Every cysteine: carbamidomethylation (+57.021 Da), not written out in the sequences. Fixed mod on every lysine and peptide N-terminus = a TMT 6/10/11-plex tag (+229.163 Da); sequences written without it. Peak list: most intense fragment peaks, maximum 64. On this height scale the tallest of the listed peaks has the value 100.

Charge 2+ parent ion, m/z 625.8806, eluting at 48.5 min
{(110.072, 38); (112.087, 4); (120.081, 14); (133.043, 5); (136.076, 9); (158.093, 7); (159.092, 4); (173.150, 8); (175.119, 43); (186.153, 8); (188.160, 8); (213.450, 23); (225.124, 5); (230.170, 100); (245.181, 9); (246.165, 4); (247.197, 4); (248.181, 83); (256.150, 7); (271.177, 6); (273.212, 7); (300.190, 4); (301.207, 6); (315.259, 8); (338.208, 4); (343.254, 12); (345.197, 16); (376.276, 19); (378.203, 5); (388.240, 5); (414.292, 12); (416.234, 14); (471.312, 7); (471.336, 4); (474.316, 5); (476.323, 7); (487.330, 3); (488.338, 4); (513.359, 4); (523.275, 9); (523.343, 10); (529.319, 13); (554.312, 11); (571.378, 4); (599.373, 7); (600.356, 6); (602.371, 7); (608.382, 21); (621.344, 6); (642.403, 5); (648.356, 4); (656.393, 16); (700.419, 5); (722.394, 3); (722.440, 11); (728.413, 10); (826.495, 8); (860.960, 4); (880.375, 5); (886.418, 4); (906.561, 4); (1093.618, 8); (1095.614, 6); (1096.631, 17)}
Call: DAIAQFK
Estimated confidence: 99%
Also possible: none in contention
Chemical formula: C52[13C]8H97N11[15N]2O15; Theoretical neutral mass: 1249.7436 Da; Backbone bonds with an ion: 6 of 6; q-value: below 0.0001; Protein match: Uncharacterized AAA domain-containing protein ycf46 (Synpcc7942_0417, Q31R70); Protein positions: 104-110; Protein's organism: Synechococcus elongatus; Measured neutral mass: 1249.747 Da
Annotated peaks: y1 at 376.276, y2 at 523.343, y4 at 722.440, y6 at 906.561, b1 at 345.197, b2 at 416.234, b3 at 529.319, b4 at 600.356, b5 at 728.413, a2 at 388.240, a5 at 700.419, immonium F at 120.081, intact tag at 230.170

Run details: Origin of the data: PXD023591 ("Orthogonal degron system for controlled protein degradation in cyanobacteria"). In terms of species, the sample is from Synechococcus elongatus PCC 7942 = FACHB-805. Sample conditions: strain: PCC 7942; method: TMT labelling, nanoLC-MS/MS Q Exactive HF-X, HCD DDA; mixed conditions: uninduced, 2 h induced, 4 h induced degron system (3 replicates each). Peptides were produced with trypsin as the protease.